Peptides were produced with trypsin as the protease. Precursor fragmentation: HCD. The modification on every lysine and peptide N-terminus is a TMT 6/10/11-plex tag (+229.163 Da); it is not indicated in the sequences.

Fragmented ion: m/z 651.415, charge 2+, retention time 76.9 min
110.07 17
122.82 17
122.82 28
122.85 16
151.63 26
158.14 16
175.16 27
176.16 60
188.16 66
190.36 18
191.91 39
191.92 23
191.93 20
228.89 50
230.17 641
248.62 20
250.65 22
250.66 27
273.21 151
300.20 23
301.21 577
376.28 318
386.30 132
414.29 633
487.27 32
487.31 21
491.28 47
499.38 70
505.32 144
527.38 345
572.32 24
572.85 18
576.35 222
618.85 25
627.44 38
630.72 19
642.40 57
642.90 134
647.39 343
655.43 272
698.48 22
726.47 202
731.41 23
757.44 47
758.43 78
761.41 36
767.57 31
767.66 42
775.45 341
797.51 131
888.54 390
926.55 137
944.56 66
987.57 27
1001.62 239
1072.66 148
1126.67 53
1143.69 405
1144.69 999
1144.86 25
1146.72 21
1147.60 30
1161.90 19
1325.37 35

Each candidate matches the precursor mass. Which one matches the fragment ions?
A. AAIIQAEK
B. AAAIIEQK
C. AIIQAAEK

Result: C, AIIQAAEK.

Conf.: high
Peak labels:
376.28,y1
505.32,y2
576.35,y3
647.39,y4
775.45,y5
888.54,y6
1001.62,y7
301.21,b1
414.29,b2
527.38,b3
655.43,b4
726.47,b5
797.51,b6
926.55,b7
757.44,y5-18
758.43,y5-17
273.21,a1
386.30,a2
499.38,a3
627.44,a4
698.48,a5
642.40,precursor-18^2
642.90,precursor-17^2
230.17,intact tag